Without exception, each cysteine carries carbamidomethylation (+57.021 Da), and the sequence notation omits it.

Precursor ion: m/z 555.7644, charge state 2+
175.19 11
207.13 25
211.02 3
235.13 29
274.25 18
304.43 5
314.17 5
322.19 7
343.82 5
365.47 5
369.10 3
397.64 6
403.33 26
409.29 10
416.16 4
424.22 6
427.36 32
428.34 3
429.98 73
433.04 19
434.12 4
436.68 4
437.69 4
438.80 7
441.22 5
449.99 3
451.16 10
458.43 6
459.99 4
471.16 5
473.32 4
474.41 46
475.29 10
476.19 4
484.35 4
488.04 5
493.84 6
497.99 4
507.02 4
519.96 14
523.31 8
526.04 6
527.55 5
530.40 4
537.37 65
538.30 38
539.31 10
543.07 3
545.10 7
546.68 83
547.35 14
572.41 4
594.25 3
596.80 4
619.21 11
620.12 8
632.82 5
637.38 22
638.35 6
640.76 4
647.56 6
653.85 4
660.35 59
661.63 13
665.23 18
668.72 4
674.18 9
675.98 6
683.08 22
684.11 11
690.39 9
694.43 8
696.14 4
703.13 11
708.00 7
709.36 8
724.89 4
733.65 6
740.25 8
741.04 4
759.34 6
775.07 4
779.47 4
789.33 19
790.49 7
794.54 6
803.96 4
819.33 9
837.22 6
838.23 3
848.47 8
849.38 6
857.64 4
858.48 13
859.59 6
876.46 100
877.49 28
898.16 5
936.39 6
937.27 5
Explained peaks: 876.46 -> y(7), 546.68 -> precursor-H2O²⁺, 429.98 -> y(7)-H2O²⁺, 660.35 -> y(5), 474.41 -> y(4), 235.13 -> b(2), 877.49 -> y(7) iso1, 403.33 -> y(3), 207.13 -> a(2), 637.38 -> b(5), 789.33 -> y(6), 274.25 -> y(2), 858.48 -> y(7)-H2O, 175.19 -> y(1), 451.16 -> b(4), 475.29 -> y(4) iso1, 819.33 -> b(7)-H2O, 690.39 -> b(6)-H2O, 790.49 -> y(6) iso1, 322.19 -> b(3), 859.59 -> y(7)-H2O iso1, 936.39 -> b(8), 638.35 -> b(5) iso1
Proposed peptides:
1. SFSEWAEVR	0.99
Modifications: none
Formula: C50H71N13O16
Mass error: +0.1 ppm
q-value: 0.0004
Protein: Phosphopantothenoylcysteine decarboxylase (HAL3, Q69K55)
Residues whose order the peaks leave open: S1-F2

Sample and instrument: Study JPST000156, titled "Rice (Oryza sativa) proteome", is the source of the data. In terms of species, the sample is from Oryza sativa. Experimental condition: material: undifferentiated cultured cells; extract: tryptic digest. The enzyme used for digestion was trypsin. Run on LTQ Orbitrap. MS2 resolution: low (0.5 m/z tolerance).